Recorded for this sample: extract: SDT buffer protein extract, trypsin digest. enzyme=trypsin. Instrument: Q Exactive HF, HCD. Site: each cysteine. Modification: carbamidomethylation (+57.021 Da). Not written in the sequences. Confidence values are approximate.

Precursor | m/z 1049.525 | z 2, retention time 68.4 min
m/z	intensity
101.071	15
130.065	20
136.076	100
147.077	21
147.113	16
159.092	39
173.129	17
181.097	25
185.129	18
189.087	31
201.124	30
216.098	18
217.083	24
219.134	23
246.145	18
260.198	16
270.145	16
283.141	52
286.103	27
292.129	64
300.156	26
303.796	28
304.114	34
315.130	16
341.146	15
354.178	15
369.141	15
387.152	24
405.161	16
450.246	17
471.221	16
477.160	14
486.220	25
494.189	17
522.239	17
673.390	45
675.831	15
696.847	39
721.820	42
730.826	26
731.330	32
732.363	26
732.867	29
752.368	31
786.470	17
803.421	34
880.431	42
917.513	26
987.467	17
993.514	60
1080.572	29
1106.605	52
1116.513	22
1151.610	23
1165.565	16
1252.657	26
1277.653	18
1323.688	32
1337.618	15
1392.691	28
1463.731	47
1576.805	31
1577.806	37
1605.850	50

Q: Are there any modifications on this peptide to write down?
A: Negative.

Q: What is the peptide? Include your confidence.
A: IADAPHFQILGNDAITDSTV
Match confidence: near certain, 99%

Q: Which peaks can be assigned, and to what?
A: b9 at 993.514; b10 at 1106.605; b14 at 1463.731; b8 at 880.431; b13(2+) at 696.847; b15 isotope at 1577.806; internal TDS at 304.114; b7 at 752.368; b15 at 1576.805; y2-18 at 201.124; b14(2+) isotope at 732.867; b13 at 1392.691; internal TDS-18 at 286.103; b14(2+) at 732.363; b3 at 300.156; y2 at 219.134; b12 at 1277.653; b2 at 185.129; y5 at 522.239; internal TDST at 405.161; immonium Q at 101.071

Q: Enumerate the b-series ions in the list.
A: b2, b3, b7, b8, b9, b10, b12, b13, b14 and b15.

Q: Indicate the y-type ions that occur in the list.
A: y2 and y5.